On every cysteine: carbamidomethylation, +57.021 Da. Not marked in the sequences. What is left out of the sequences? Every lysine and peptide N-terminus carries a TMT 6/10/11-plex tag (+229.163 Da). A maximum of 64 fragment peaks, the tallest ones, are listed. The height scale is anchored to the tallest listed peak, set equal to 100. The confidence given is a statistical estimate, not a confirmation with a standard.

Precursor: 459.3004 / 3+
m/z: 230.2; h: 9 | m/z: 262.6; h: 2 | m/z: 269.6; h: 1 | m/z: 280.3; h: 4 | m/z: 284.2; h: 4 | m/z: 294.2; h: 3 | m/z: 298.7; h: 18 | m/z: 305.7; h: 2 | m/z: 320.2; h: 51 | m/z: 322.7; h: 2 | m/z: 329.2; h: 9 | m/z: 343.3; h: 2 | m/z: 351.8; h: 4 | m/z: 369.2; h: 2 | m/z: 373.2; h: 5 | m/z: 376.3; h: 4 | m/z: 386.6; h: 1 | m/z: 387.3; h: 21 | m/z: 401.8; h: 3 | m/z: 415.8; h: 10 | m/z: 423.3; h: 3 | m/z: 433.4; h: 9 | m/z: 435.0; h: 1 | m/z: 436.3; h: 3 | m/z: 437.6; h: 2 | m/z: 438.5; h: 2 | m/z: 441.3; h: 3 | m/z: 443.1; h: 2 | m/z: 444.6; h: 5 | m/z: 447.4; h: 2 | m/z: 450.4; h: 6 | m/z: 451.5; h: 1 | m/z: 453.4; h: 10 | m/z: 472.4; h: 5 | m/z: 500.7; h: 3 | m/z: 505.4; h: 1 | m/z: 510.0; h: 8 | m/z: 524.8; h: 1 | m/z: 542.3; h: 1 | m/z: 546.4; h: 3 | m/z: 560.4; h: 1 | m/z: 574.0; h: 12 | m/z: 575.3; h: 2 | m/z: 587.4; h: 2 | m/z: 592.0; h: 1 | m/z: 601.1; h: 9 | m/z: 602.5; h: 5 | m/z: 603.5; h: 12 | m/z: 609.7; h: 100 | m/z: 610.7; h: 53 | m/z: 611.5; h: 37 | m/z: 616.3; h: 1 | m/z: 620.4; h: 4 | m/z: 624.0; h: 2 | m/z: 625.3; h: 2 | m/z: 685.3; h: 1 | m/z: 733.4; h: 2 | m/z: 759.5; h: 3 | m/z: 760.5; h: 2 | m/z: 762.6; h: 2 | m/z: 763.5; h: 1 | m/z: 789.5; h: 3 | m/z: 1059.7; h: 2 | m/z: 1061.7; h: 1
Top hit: KGEGLGK
Confidence in the match: probable, 90%
Elemental formula: C53[13C]12H113N12[15N]3O16; Backbone bonds with an ion: 5 of 6; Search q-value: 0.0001; Protein match: Angiogenic factor with G patch and FHA domains 1 (AGGF1, Q8N302); Taxon: Homo sapiens
Explained peaks:
m/z 376.3: y1
m/z 433.4: y2
m/z 546.4: y3
m/z 603.5: y4
m/z 789.5: y6
m/z 387.3: b3^2+
m/z 415.8: b4^2+
m/z 472.4: b5^2+
m/z 453.4: parent-H2O^3+

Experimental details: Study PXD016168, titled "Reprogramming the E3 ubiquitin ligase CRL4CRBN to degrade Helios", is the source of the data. Sampled organism(s): Homo sapiens. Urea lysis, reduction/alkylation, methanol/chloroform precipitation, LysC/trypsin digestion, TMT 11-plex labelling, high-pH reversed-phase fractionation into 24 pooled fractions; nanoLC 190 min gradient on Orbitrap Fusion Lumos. Sample details: run type: fraction series; strain: Jurkat; material: cells; health: T-cell acute lymphoblastic leukemia cell line; time: 4 hours; tmt channels: vehicle (DMSO) x3, ALV1 1 µM, ALV2 1 µM; fraction: 14. For digestion, trypsin was used. MS2 spectra: CID, acquired on Orbitrap Fusion Lumos. Low-resolution MS/MS; allow 0.5 m/z on fragment masses.